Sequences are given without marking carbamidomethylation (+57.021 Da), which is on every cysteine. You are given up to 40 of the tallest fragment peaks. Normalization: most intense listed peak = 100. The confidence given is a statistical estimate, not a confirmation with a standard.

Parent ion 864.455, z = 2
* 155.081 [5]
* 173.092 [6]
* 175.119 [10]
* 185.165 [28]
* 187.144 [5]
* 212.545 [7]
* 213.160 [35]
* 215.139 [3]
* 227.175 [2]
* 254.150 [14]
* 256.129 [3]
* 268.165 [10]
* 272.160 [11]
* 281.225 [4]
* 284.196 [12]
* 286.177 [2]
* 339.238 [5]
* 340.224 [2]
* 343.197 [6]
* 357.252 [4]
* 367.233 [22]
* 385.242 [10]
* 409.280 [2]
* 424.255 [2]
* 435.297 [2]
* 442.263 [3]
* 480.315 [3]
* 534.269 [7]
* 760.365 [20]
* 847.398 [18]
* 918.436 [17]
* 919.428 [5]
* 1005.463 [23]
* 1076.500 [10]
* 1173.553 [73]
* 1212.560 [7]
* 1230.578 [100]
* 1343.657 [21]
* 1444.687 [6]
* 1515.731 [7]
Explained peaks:
ion	m/z
int. GP	155.081
int. AT	173.092
y1	175.119
a2	185.165
int. TL-CO	187.144
b2	213.160
int. TL	215.139
int. VAT-H2O	254.150
int. PAS	256.129
int. LGP	268.165
int. VAT	272.160
b3	284.196
int. ATL	286.177
int. ATLG	343.197
b4-H2O	367.233
b4	385.242
b5-H2O	480.315
y7	847.398
y8	918.436
y9	1005.463
y10	1076.500
y11	1173.553
y12-H2O	1212.560
y12	1230.578
y13	1343.657
y15	1515.731
Proposed sequence: IVATLGPASAAPEM[Oxidation]VER (98%)
Modifications: oxidation on M14
Chemical formula: C74H126N20O25S
Calculated mass: 1726.8924 Da
Explained intensity: 86%
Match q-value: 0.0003
Protein: Pyruvate kinase (HYPDE_36823, N0BF41)
Stretches of unproven order: I1-V2, A11-E16

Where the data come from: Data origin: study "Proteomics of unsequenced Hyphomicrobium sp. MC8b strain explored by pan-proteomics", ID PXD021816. The sample was prepared from Hyphomicrobium sp. MC8b. Experimental condition: strain: MC8b; material: cells; medium: mineral minimal medium; time: exponential phase; genome: PRJEB40967. Protein cleavage by trypsin. Spectrometer: Q Exactive HF.